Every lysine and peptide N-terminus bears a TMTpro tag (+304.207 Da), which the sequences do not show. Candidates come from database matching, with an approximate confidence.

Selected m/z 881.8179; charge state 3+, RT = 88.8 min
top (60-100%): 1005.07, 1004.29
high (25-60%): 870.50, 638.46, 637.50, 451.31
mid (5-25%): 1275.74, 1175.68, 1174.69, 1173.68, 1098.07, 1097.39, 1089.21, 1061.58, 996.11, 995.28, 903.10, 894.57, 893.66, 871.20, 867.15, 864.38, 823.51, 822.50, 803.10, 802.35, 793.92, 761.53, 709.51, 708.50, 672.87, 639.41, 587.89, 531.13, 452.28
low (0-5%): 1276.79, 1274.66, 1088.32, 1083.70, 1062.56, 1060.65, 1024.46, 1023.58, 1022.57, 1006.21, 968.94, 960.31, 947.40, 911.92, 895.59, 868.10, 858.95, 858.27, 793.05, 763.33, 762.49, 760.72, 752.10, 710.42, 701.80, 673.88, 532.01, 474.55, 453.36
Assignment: INTQ[+0.9840]WLLTSGTTEANAWK - tentative; else IN[+0.9840]TQWLLTSGTTEANAWK - speculative
The fragments leave the site open.
Protein's organism: Streptomyces avidinii; Measured neutral mass: 2642.432 Da
Marked peaks (top candidate): 451.31 -> y1 | 452.28 -> y1 isotope | 637.50 -> y2 | 708.50 -> y3 | 822.50 -> y4 | 867.15 -> b13-H2O 2+ | 893.66 -> y5 | 995.28 -> b16-H2O 2+ | 1004.29 -> b16 2+ | 1022.57 -> y6 | 1061.58 -> b6 | 1062.56 -> b6 isotope | 1097.39 -> b17 2+ | 1174.69 -> b7 | 1175.68 -> b7 isotope | 1275.74 -> b8 | 1276.79 -> b8 isotope

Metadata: The material is from Homo sapiens. Sample details: strain: HEK293T; material: cultured cells; extract: AHA-labelled newly synthesized proteins, streptavidin enrichment. The peptides result from digestion with trypsin. How were the spectra acquired? On Orbitrap Fusion Lumos, using CID. Expect fragment mass errors of up to 0.5 m/z.